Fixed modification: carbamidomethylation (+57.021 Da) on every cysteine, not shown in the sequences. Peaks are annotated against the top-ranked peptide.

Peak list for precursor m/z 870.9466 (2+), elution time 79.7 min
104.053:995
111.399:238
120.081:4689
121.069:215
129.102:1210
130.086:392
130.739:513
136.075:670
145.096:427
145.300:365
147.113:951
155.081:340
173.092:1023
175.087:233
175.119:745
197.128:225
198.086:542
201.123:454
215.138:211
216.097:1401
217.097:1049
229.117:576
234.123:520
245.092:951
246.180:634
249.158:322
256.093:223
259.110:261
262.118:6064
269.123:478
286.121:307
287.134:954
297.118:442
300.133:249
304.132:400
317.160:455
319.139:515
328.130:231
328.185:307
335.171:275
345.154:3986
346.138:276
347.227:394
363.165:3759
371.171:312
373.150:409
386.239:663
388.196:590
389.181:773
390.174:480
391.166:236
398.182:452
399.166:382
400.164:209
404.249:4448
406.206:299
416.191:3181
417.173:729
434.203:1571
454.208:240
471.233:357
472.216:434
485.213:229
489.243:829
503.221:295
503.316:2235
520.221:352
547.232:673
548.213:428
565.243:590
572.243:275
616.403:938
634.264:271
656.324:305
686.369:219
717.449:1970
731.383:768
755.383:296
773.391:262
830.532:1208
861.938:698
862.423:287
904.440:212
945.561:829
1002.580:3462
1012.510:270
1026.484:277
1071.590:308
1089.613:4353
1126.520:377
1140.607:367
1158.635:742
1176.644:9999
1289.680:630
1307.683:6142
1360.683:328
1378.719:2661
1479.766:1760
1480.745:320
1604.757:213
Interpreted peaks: y1 +K = 147.113, y2 +V = 246.180, y3 +T = 347.227, y4 +G = 404.249, y5 +V = 503.316, y6 +L = 616.403, y7 +T = 717.449, y8 +I = 830.532, y9 +D = 945.561, y10 +G = 1002.580, y11 +S = 1089.613, y12 +S = 1176.644, y13 +M = 1307.683, y14 +A = 1378.719, y15 +T = 1479.766, b2 +FN = 262.118, b3 +T = 363.165, b4 +A = 434.203, b5 +M = 565.243, y1-H2O = 129.102, y1-NH3 = 130.086, y4-H2O = 386.239, y12-H2O = 1158.635, y13-H2O = 1289.680, y15-H2O^2 = 731.383, b2-NH3 = 245.092, b3-H2O = 345.154, b3-NH3 = 346.138, b4-H2O = 416.191, b4-NH3 = 417.173, b5-H2O = 547.232, b5-NH3 = 548.213, b6-H2O = 634.264, a2 = 234.123, a3 = 335.171, a4 = 406.206, prec-H2O^2 = 861.938, prec-NH3^2 = 862.423, int TA-CO = 145.096, int TA-H2O = 155.081, int TA = 173.092, int IT-H2O = 197.128, int NT-H2O = 198.086, int TV = 201.123, int IT = 215.138, int NT = 216.097, int DI = 229.117, int NTA-H2O = 269.123, int TAM-H2O = 286.121, int NTA = 287.134, int TAM = 304.132, int TAMS = 391.166, M immonium = 104.053, F immonium = 120.081
Peptide call: FNTAMSSGDITLVGTVK
How sure: high
Also possible: n/a
Precursor error: +1.3 ppm | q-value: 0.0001 | Organism: Marchantia polymorpha

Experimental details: Organism: Marchantia polymorpha. The sample: run type: fraction series; material: thallus with rhizoids; pooled conditions: Tak-1, Tak-2, Mpfer-1, Mpmri-1; extract: strong cation exchange fractionation; fraction: SCX fraction 7. The peptides come from proteins digested with trypsin. Instrument: Q Exactive Plus, HCD.